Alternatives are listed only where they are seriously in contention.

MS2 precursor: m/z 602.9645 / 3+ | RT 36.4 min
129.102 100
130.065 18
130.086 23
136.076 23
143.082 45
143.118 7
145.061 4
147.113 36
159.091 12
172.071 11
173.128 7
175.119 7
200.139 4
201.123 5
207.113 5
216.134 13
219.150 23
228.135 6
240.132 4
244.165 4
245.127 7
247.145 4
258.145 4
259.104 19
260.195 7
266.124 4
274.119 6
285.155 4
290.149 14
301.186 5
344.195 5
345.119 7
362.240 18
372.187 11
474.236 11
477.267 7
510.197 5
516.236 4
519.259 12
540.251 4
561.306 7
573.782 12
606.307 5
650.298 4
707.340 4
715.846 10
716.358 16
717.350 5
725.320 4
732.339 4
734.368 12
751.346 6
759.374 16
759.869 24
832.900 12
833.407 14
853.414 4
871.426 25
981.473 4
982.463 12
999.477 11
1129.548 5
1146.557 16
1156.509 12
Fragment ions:
- y1-H2O+, 129.102
- b1+, 143.082
- y1+, 147.113
- y7+, 871.426
- y13++ isotope, 759.869
- y1-NH3+, 130.086
- internal SGN, 259.104
- y3+, 362.240
- y6-H2O+, 716.358
- y13++, 759.374
- y9+, 1146.557
- y14++ isotope, 833.407
- b2+, 290.149
- internal SK, 216.134
- y14++, 832.900
- y9++, 573.782
- y6+, 734.368
- y8-NH3+, 982.463
- y8+, 999.477
- internal SGNL, 372.187
- internal GN, 172.071
- y12++, 715.846
- y4+, 477.267
- internal NL, 228.135
- internal HQED, 510.197
- y5+, 606.307
- y6-NH3+, 717.350
- internal SG, 145.061
- internal QH, 266.124
- y8-H2O+, 981.473
- internal NL-CO, 200.139
- y12-NH3++, 707.340
- internal GNL, 285.155
- y7-H2O+, 853.414
Best candidate: [Carbamyl]-VFSGNLFQHQEDSKK (firm, 99%)
Chemical formula: C79H119N23O26; Monoisotopic mass: 1805.8697 Da; Error: +1.1 ppm; Matched intensity: 69%; Source protein: Protein Niban 2 (NIBAN2, Q96TA1); Location: 70-84; Organism: Homo sapiens; Measured neutral mass: 1805.872 Da

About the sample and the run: The sample material stems from Homo sapiens. Conditions of this sample: material: lung tissue; clinical group: lung squamous cell carcinoma tumor; method: label-free LC-MS/MS, Q Exactive, basic reversed-phase fractionation; fraction: bRPLC fraction 04. Fragmentation was carried out by HCD.